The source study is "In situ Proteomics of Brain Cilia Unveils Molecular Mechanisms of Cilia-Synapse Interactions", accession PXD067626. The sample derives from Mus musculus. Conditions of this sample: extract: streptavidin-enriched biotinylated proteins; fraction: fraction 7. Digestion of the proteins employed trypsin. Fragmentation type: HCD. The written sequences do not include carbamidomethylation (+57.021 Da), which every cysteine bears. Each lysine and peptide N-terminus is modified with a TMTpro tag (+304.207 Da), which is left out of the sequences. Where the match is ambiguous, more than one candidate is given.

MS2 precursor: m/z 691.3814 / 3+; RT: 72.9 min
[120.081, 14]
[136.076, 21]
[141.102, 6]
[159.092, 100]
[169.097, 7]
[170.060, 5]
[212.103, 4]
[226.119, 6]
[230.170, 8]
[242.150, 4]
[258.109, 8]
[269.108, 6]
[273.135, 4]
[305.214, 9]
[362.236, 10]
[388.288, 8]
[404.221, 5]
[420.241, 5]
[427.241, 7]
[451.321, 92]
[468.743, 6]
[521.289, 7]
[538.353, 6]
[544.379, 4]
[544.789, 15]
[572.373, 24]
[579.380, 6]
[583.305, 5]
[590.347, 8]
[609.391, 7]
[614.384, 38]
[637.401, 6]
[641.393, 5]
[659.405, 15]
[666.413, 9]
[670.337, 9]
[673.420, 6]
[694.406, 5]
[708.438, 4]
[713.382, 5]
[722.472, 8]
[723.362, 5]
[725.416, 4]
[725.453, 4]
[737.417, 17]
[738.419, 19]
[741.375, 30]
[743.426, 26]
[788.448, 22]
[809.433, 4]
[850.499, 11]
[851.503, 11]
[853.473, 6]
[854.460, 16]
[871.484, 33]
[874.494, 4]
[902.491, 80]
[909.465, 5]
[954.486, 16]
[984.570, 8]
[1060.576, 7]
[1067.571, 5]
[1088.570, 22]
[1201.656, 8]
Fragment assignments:
y1 +K: 451.321
y2 +Y: 614.384
y3 +E: 743.426
y4 +Q: 871.484
y5 +I: 984.570
b1 +G: 362.236
b3 +PL: 572.373
b4 +S: 659.405
b5 +E: 788.448
b6 +N: 902.491
b7 +W: 1088.570
b8 +I: 1201.656
y3-H2O: 725.416
y4-H2O: 853.473
y4-NH3: 854.460
y4-H2O++: 427.241
b4-H2O: 641.393
a3: 544.379
a6: 874.494
a7: 1060.576
int(IQ): 242.150
int(QE): 258.109
imm. Y: 136.076
imm. W: 159.092
tag ion: 305.214
Plausible peptides: {"GPLSENWIQEYK": "almost certain"}
Elemental formula: C83[13C]14H148N18[15N]4O27 | Share of listed intensity explained: 64% | Taxon: Mus musculus | Precursor neutral mass: 2071.122 Da